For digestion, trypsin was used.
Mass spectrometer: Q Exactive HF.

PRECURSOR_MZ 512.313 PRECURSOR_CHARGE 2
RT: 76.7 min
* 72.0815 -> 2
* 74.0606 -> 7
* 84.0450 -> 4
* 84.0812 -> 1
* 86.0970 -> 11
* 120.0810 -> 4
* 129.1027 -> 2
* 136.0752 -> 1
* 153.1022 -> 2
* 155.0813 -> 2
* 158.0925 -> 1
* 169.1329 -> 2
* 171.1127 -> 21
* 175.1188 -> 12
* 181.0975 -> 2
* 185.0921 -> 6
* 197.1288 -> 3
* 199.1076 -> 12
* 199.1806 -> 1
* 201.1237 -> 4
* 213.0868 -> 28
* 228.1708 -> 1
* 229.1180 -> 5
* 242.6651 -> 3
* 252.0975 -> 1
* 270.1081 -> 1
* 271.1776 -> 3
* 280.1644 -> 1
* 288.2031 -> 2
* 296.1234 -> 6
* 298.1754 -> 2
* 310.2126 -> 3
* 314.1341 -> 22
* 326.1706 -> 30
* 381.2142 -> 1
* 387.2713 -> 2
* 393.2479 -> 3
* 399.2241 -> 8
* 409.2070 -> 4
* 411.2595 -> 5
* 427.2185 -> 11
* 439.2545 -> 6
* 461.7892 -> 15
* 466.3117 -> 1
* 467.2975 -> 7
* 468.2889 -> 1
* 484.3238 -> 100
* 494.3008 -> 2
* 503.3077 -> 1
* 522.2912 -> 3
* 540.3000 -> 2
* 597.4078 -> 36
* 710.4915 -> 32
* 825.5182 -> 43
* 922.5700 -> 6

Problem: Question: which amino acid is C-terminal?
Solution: Arginine (R).

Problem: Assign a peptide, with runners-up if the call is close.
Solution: TPDLLPVLR [99%]

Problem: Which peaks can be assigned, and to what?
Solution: immonium V at 72.0815; a1 at 74.0606; immonium L/I at 86.0970; y1-NH3 at 158.0925; int. PV-CO at 169.1329; a2 at 171.1127; y1 at 175.1188; b2-H2O at 181.0975; int. PD-CO at 185.0921; int. PV at 197.1288; b2 at 199.1076; int. DL-CO at 201.1237; int. PD at 213.0868; int. DL at 229.1180; y4^2+ at 242.6651; y2-NH3 at 271.1776; y2 at 288.2031; b3-H2O at 296.1234; int. LPV at 310.2126; b3 at 314.1341; int. PDL at 326.1706; y3 at 387.2713; a4 at 399.2241; b4-H2O at 409.2070; b4 at 427.2185; int. PDLL at 439.2545; y8^2+ at 461.7892; y4-H2O at 466.3117; y4-NH3 at 467.2975; y4 at 484.3238; prec-H2O^2+ at 503.3077; b5-H2O at 522.2912; b5 at 540.3000; y5 at 597.4078; y6 at 710.4915; y7 at 825.5182; y8 at 922.5700